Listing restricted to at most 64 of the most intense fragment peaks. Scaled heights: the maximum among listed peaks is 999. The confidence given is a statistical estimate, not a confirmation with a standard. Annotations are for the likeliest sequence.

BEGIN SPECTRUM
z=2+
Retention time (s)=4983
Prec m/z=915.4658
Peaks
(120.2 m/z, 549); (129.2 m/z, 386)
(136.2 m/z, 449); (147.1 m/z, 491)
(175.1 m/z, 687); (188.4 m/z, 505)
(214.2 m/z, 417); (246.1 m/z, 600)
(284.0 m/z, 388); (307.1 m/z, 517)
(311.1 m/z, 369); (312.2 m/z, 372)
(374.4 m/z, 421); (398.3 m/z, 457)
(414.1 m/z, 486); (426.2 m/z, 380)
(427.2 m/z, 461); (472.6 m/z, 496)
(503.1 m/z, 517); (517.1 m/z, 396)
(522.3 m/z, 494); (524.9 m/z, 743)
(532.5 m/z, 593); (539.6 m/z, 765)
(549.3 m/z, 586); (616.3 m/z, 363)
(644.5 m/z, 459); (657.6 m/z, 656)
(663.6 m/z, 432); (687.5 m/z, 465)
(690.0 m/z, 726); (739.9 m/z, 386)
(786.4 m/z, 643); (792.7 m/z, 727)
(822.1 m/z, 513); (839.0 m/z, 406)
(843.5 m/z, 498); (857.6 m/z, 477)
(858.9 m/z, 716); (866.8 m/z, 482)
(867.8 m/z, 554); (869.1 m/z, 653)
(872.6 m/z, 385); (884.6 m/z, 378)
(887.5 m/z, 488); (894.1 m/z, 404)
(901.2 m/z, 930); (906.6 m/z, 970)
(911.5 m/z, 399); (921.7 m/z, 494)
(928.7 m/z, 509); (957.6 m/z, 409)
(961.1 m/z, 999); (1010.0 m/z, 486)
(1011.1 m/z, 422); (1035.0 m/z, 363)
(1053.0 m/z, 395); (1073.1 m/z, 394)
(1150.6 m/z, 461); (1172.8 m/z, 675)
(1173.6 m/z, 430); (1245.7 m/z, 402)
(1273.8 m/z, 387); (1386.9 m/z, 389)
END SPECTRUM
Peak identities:
- y1 +R, 175.1
- y2 +A, 246.1
- y6, 616.3
- y7 +A, 687.5
- y8 +V, 786.4
- y9 +A, 857.6
- y10 +A, 928.7
- y12 +DE, 1172.8
- y13 +T, 1273.8
- y14 +I, 1386.9
- b3-NH3, 312.2
- b4-H2O, 426.2
- b4-NH3, 427.2
- parent-H2O++, 906.6
- y12 isotope, 1173.6
Match: QSLDITDEAAVAAALDAR, 99%
Modifications: none
Matched intensity: 24%
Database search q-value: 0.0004
Protein's organism: Methylorubrum extorquens
Observed mass: 1828.917 Da
Order taken from the database: Q1-D4, D7-E8, A13-D16

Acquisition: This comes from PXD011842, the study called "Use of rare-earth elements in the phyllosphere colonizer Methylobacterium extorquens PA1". Derived from Methylorubrum extorquens PA1. Digestion: trypsin. Which instrument and fragmentation? Orbitrap Fusion and HCD. Expect fragment mass errors of up to 0.5 m/z.